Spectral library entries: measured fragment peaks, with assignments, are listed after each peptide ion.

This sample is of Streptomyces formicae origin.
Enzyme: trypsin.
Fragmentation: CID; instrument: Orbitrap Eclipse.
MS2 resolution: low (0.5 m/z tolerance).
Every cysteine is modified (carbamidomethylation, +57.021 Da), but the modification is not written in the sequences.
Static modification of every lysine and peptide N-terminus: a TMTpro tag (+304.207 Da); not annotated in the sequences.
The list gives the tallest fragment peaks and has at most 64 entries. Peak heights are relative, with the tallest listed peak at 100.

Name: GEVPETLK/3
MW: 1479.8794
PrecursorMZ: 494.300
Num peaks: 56
187.09 1
215.13 1
227.08 1
282.60 4 y2^2
283.12 1
310.10 5
324.24 1
328.12 2
333.24 11 y3^2
333.72 2
334.95 1
344.23 2
344.63 1
388.29 3
408.70 2 b5^2
409.72 3
437.26 53 y5-18^2
437.77 20
438.16 2
445.30 3
446.28 36 y5^2
446.82 8
450.27 17 b6-18^2
450.76 4
451.29 100 y1
452.27 11 y1 isotope
458.80 2
459.24 46 b6^2
459.76 17
476.30 2
482.36 11
484.10 4
485.33 2
488.33 28 precursor-18^3
506.77 61 b7-18^2
507.33 26
515.10 2
515.80 24 b7^2
516.41 11
563.39 2
564.39 22 y2
565.40 4 y2 isotope
589.41 2
590.35 52 b3
590.89 2
591.32 10
615.29 1
665.43 6 y3
816.38 6 b5
817.44 2 b5 isotope
818.49 1
873.54 1
899.51 8 b6-18
900.50 3 b6-18 isotope
917.43 4 b6
918.51 1 b6 isotope
Est. probability: 99%

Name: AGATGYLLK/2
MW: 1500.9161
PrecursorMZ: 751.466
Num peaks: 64
348.23 6 a1
376.26 25 b1
433.28 10 b2
451.26 77 y1
504.27 22 b3
564.39 48 y2
605.34 26 b4
652.75 6
657.36 7
662.39 12 b5
663.44 10
677.49 30 y3
679.09 17
698.87 15
702.62 15
713.35 7
716.38 57
716.78 23
720.29 9
721.27 6
721.62 7
722.10 8
725.27 29
725.76 7
729.43 9
730.65 7
731.24 12
733.39 14
734.32 8
742.55 67 precursor-18^2
797.39 9 a6
825.39 43 b6
840.57 13 y4
897.56 38 y5
938.50 56 b7
939.32 8 b7 isotope
978.29 11
998.60 29 y6
1018.05 10
1047.47 7
1049.01 15
1049.53 12
1051.56 77 b8
1052.46 7 b8 isotope
1069.59 11 y7
1085.51 12
1126.66 56 y8
1127.58 13 y8 isotope
1197.57 6
1197.87 8
1270.83 8
1272.73 34
1273.56 7
1327.66 7
1329.69 6
1340.82 17
1341.72 61
1342.73 34
1343.72 54
1344.78 100
1345.73 77
1346.73 100
1347.73 86
1348.72 14
Est. probability: 99%